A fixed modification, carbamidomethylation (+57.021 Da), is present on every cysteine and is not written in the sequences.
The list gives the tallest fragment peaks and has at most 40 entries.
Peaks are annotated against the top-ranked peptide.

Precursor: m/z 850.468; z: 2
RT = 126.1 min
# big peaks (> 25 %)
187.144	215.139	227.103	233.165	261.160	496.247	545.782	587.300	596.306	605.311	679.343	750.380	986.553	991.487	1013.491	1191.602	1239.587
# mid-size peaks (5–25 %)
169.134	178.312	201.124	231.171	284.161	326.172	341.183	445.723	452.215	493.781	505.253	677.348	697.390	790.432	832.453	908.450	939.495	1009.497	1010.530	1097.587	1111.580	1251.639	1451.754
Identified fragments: 231.171 (y2), 261.160 (b2), 939.495 (b9), 1010.530 (b10), 1111.580 (b11), 1251.639 (b13-H2O), 1451.754 (b15-H2O), 233.165 (a2)
Suggested sequence: IFPPAADQVATGTVTIV (prob. 0.90)
PTMs: none | Elemental formula: C78H126N18O24 | Theoretical neutral mass: 1698.9192 Da | Share of listed intensity explained: 14% | Cleavages seen: 5 of 16 | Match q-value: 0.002 | Neutral mass: 1698.921 Da | Termini: one end was not made by the enzyme | Residues whose order the peaks leave open: I1-F2, P3-V9, G12-T15, I16-V17

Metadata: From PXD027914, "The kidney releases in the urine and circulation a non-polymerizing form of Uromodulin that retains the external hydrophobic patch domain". The sample originates from Homo sapiens. The sample: method: Orbitrap Fusion Lumos, chymotrypsin digest, EThcD. Protease: chymotrypsin. Acquired with HCD fragmentation.